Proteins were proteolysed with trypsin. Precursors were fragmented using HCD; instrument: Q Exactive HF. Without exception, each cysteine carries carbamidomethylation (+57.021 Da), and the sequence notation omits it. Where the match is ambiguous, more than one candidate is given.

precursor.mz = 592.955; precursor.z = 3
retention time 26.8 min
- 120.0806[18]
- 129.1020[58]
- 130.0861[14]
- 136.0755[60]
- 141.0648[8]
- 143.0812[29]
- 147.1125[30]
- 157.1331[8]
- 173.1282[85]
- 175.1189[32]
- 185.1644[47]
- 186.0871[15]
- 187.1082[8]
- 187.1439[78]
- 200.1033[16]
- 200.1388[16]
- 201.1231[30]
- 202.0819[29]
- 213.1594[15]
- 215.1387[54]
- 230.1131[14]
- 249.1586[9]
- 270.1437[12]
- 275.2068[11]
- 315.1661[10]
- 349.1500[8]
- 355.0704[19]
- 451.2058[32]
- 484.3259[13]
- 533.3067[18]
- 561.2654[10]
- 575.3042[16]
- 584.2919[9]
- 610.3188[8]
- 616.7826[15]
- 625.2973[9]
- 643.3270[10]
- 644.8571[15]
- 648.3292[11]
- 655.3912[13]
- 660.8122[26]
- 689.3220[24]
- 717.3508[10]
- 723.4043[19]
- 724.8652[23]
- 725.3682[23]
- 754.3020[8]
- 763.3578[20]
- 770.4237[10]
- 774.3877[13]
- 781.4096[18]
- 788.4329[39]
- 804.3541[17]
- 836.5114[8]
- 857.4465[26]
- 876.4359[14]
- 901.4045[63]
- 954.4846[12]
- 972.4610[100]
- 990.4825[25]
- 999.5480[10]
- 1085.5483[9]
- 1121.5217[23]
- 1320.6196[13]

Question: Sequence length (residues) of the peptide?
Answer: Residues: 16.

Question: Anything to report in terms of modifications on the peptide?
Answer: No modifications to list.

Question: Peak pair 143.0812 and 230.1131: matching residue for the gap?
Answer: Here the gap is 87.0319, a match for serine (S) with its residue mass of 87.0320.

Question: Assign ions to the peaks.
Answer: 147.1125 -> y1 +K; 533.3067 -> y4 +TRE; 648.3292 -> y5 +D; 763.3578 -> y6 +D; 876.4359 -> y7 +L; 990.4825 -> y8 +N; 1121.5217 -> y9 +M; 561.2654 -> y9^2; 625.2973 -> y10^2 +Q; 1320.6196 -> y11 +A; 660.8122 -> y11^2; 717.3508 -> y12^2 +I; 143.0812 -> b2 +AA; 230.1131 -> b3 +S; 129.1020 -> y1-H2O; 130.0861 -> y1-NH3; 616.7826 -> y10-NH3^2; 315.1661 -> int(SNI)

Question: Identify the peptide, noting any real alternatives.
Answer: AASNIAQMNLDDTREK
Confidence in the match: 99%
Runners-up: none

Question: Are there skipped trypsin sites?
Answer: Yes, 1; the enzyme did not cut after R14.

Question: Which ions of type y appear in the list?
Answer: y1, y4, y5, y6, y7, y8, y9, y10, y11 and y12.